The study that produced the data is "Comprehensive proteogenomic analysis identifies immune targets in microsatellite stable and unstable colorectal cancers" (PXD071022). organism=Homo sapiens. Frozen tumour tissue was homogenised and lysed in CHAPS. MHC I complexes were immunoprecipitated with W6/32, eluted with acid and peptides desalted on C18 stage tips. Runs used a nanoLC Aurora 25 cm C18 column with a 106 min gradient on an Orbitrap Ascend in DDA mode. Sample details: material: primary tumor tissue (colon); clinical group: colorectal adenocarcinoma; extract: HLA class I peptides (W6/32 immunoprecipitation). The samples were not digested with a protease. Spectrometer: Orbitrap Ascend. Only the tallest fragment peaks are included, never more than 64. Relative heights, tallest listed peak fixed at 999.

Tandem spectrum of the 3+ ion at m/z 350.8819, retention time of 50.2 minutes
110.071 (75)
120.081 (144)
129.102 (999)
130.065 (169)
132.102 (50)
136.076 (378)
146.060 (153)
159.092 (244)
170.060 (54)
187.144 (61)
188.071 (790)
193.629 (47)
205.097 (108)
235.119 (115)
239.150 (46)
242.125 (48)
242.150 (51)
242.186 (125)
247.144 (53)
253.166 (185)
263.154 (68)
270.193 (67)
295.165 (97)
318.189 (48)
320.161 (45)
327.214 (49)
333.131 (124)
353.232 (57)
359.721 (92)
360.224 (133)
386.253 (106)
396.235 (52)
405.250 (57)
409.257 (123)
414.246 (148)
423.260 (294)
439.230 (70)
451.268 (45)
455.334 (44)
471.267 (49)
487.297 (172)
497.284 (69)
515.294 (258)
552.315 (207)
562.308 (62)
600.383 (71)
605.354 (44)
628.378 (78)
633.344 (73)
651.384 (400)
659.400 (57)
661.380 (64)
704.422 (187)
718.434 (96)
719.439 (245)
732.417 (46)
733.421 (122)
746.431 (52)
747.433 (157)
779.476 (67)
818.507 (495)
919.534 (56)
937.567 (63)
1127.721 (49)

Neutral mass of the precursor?
1049.624 Da, where the mass equals 3 times (m/z − 1.00728).

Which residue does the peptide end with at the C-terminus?
L/I, that is, leucine or isoleucine.

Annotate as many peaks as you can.
y1 +L (132.102), y2 +Y (295.165), y3 +K (423.260), b2 +IR (270.193), b3 +G (327.214), b4 +S (414.246), b5 +T (515.294), b6 +I (628.378), b8 +KY (919.534), y3-H2O (405.250), b2-NH3 (253.166), b4-H2O (396.235), b5-H2O (497.284), b8-H2O 2+ (451.268), a4 (386.253), a5 (487.297), a6 (600.383), immonium Y (136.076)

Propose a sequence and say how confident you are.
IRGSTIKYL - firm, 99%
Likely interfering peptide: GTLKVLRTY (3+), giving y3 (439.230), y4 (552.315), y5 (651.384), y6 (779.476)